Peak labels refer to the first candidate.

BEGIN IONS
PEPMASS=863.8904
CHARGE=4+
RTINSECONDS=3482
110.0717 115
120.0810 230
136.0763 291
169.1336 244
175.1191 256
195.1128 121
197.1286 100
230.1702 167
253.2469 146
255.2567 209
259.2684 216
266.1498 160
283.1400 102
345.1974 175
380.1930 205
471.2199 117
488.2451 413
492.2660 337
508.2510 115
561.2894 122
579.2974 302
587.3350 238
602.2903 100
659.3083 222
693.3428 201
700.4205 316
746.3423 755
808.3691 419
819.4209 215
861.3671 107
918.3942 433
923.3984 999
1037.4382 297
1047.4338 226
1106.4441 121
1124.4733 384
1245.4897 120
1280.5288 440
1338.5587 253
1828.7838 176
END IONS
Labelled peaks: 175.1191 -> y1 +R; 488.2451 -> y4 +PSE; 602.2903 -> y5 +N; 659.3083 -> y6 +G; 746.3423 -> y7 +S; 861.3671 -> y8 +D; 918.3942 -> y9 +G; 1047.4338 -> y10 +E; 1338.5587 -> y13 +GSF; 345.1974 -> b1 +[TMT6plex]-D; 492.2660 -> b2 +F; 579.2974 -> b3 +S; 693.3428 -> b4 +N; 808.3691 -> b5 +D; 923.3984 -> b6 +D; 1037.4382 -> b7 +N; 1124.4733 -> b8 +S; 471.2199 -> y4-NH3; 1828.7838 -> y18-NH3; 561.2894 -> b3-H2O; 1280.5288 -> b10-H2O; 169.1336 -> PV-CO internal; 195.1128 -> PP internal; 197.1286 -> PV internal; 266.1498 -> PPA internal; 283.1400 -> PAN internal; 380.1930 -> PPAN internal; 508.2510 -> PPANQ internal; 120.0810 -> imm F; 230.1702 -> cleaved tag
Likeliest peptide: [TMT6plex]-DFSNDDNSSSLPVPPANQGSFEGDSGNPSER (confidence 99%)
PTMs: a TMT 6/10/11-plex tag on the N-terminus | Monoisotopic mass: 3451.5239 Da | Precursor error: +2.5 ppm | From protein: Hyaluronan/mRNA-binding protein domain-containing protein (KIW84_046335, A0A9D5AT22) | Location: 100-130 | Precursor neutral mass: 3451.532 Da | Residues whose order the peaks leave open: S9-Q18, G19-F21, P28-E30

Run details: Sample: Lathyrus oleraceus subsp. oleraceus. Sample conditions: material: seed protein isolate. The digest was prepared with trypsin. Spectrometer: Q Exactive.